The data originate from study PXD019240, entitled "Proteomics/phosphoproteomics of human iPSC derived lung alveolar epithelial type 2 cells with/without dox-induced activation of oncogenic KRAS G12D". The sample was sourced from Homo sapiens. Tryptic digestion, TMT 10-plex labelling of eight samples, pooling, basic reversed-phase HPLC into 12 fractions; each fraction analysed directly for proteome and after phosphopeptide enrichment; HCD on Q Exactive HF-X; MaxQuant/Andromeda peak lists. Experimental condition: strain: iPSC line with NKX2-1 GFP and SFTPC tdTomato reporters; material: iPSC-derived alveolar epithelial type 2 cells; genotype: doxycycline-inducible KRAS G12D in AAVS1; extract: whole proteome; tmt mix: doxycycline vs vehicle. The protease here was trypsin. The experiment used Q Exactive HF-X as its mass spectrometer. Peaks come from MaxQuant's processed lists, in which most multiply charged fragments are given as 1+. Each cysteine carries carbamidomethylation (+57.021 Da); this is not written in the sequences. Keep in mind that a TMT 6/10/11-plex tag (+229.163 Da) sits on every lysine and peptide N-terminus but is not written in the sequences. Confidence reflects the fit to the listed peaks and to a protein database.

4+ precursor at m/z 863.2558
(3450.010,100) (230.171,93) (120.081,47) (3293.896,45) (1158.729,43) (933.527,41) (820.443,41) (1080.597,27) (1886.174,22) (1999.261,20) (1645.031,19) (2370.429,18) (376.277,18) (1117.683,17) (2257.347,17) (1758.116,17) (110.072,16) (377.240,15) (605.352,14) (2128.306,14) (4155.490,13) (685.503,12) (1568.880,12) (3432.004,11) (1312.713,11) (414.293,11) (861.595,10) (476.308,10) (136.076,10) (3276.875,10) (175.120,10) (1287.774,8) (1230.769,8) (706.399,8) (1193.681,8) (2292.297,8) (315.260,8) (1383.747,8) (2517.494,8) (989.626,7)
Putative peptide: FVETNLFLEEIQIKEPAEKQK
How sure: high, 99%
Modified residues: only the fixed ones
Chemical formula: C148[13C]16H265N31[15N]4O44
Monoisotopic mass: 3448.9993 Da
Precursor mass error: -1.5 ppm
Bonds covered: 17 of 20
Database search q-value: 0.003
Taxon: Homo sapiens
Measured neutral mass: 3448.994 Da
Residues whose order the peaks leave open: P16-E18, K19-Q20
Ion assignments: 3450.010 -> p, 230.171 -> intact tag, 120.081 -> immonium F, 1158.729 -> y6, 933.527 -> b6, 820.443 -> b5, 1080.597 -> b7, 1886.174 -> y10, 1999.261 -> y11, 1645.031 -> y8, 2370.429 -> y14, 376.277 -> y1, 2257.347 -> y13, 1758.116 -> y9, 377.240 -> b1, 605.352 -> b3, 2128.306 -> y12, 861.595 -> y3, 476.308 -> b2, 1287.774 -> y7, 706.399 -> b4, 1193.681 -> b8, 2292.297 -> b15, 2517.494 -> y15